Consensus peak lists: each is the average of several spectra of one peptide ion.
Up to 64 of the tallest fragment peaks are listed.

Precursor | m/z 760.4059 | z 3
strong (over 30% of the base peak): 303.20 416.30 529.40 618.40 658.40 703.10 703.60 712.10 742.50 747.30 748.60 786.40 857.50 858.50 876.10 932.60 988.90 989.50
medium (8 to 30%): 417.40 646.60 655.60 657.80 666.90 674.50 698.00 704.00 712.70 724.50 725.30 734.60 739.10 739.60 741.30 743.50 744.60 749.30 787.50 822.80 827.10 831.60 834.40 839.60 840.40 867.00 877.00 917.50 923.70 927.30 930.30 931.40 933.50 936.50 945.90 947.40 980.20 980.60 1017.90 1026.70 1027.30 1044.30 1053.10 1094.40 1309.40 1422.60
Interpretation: LNYQVSEIFNTIAQELLQR
Probability: 99%
Other contenders: none
Calculated mass: 2278.1957 Da
Backbone bonds with an ion: 12 of 18
Stretches of unproven order: L1-N2, Y3-V5, S6-E7, F9-T11
Identified fragments:
| m/z | ion |
|---|---|
| 303.20 | y2 |
| 416.30 | y3 |
| 417.40 | y3 isotope |
| 529.40 | y4 |
| 618.40 | b5 |
| 655.60 | b11 2+ |
| 658.40 | y5 |
| 666.90 | y11 2+ |
| 703.10 | b12-H2O 2+ |
| 712.10 | b12 2+ |
| 747.30 | b13 2+ |
| 786.40 | y6 |
| 787.50 | y6 isotope |
| 831.60 | y14 2+ |
| 834.40 | b7 |
| 857.50 | y7 |
| 858.50 | y7 isotope |
| 867.00 | b15-H2O 2+ |
| 876.10 | b15 2+ |
| 923.70 | b16-H2O 2+ |
| 932.60 | b16 2+ |
| 947.40 | b8 |
| 980.20 | b17-H2O 2+ |
| 989.50 | b17 2+ |
| 1026.70 | y17 2+ |
| 1044.30 | b18-H2O 2+ |
| 1053.10 | b18 2+ |
| 1422.60 | b12 |

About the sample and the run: In terms of species, the sample is from Rattus norvegicus. Fragmentation was done with CID. The fragment scans are low resolution (about ±0.5 m/z).